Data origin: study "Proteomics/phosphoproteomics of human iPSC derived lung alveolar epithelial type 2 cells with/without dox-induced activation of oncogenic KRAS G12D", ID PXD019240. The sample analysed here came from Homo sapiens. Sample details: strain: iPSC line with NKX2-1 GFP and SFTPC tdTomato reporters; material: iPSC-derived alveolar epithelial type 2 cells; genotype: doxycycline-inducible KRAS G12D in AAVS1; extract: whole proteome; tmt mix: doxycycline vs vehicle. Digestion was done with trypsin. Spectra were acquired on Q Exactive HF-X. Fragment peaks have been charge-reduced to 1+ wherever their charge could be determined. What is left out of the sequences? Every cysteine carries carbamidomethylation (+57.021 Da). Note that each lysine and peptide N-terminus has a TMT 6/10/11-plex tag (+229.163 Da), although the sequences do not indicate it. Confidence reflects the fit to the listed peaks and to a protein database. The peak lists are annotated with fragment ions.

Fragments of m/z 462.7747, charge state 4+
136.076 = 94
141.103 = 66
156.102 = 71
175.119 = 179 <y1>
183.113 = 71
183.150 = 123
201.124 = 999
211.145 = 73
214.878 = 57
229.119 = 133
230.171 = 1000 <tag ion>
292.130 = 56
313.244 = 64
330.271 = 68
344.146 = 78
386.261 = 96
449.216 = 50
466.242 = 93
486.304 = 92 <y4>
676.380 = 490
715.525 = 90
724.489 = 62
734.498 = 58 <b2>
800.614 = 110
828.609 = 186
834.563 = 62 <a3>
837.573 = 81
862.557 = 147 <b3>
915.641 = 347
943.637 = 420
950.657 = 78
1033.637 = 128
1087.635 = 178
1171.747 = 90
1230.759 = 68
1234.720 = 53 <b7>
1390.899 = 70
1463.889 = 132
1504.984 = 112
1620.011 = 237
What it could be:
* FKQLSGDQPTIR (90%)
Mods: only the fixed ones
Elemental formula: C77[13C]8H140N20[15N]2O23
Monoisotopic mass: 1847.0671 Da
Error: +1.4 ppm
Explained intensity: 24%
Bonds covered: 5 of 11
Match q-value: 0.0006
Organism: Homo sapiens
Measured neutral mass: 1847.070 Da
Stretches of unproven order: F1-K2, L4-D7, P9-I11